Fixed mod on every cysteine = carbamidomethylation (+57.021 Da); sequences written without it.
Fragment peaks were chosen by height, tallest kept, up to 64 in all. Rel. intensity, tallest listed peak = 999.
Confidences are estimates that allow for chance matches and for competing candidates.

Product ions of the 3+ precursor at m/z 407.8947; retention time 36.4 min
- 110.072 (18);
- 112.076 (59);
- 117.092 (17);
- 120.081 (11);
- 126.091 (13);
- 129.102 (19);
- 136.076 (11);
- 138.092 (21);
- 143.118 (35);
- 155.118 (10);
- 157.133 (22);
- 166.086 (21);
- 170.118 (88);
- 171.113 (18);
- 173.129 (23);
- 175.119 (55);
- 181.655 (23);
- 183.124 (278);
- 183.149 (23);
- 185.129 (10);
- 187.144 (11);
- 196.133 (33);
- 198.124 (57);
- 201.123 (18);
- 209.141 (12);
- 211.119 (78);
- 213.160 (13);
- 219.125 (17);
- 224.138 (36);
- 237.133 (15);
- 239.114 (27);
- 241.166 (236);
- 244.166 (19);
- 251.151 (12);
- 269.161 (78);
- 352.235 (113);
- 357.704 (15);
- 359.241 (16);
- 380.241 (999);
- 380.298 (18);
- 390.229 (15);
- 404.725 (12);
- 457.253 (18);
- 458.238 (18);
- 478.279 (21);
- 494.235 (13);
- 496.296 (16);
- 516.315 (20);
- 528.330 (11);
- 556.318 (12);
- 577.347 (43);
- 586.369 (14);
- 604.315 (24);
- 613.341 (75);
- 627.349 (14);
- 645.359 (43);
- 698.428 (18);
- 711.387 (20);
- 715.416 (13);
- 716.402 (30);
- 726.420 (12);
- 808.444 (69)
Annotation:
| m/z | ion |
|---|---|
| 808.444 | y7 |
| 175.119 | y1 |
| 157.133 | a2 |
| 711.387 | y6 |
| 110.072 | imm H |
| 496.296 | y4 |
| 359.241 | y3 |
| 404.725 | y7++ |
| 185.129 | b2 |
Best hit: LATQPNTHALR
ID confidence: 90%
Chemical formula: C52H88N18O16 | Monoisotopic mass: 1220.6626 Da | Precursor mass error: -0.2 ppm | Intensity explained: 8% | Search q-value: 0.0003 | Protein's organism: Mycobacterium tuberculosis

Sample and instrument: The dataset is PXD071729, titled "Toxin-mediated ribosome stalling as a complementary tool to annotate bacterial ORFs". Source species: Mycobacterium tuberculosis H37Rv. The peptides result from digestion with trypsin. Data acquired on Orbitrap Eclipse.